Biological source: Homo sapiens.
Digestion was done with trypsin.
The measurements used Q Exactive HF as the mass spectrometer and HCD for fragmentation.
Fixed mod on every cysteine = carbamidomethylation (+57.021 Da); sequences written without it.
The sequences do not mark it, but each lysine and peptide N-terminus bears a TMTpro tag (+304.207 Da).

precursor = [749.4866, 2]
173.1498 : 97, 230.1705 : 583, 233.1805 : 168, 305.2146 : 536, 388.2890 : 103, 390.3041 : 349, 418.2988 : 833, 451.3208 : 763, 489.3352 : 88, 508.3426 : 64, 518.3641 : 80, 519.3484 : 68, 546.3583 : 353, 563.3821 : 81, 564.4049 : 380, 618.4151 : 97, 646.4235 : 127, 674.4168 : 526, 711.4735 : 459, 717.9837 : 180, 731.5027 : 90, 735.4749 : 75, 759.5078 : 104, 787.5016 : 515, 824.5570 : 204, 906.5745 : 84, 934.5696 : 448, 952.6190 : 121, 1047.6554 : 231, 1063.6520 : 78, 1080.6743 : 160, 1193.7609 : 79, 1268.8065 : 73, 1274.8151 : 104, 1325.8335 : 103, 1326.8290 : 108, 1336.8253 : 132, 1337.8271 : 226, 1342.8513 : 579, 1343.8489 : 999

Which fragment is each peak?
305.2146 = cleaved tag | 390.3041 = a1 | 418.2988 = b1 | 451.3208 = y1 | 518.3641 = a2 | 546.3583 = b2 | 564.4049 = y2 | 646.4235 = a3 | 674.4168 = b3 | 711.4735 = y3 | 759.5078 = a4 | 787.5016 = b4 | 824.5570 = y4 | 906.5745 = a5 | 934.5696 = b5 | 952.6190 = y5 | 1047.6554 = b6 | 1063.6520 = y6-NH3 | 1080.6743 = y6

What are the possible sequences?
LQQLFLK
Confidence: 0.99

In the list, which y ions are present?
y1, y2, y3, y4, y5 and y6.

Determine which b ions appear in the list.
b1, b2, b3, b4, b5 and b6.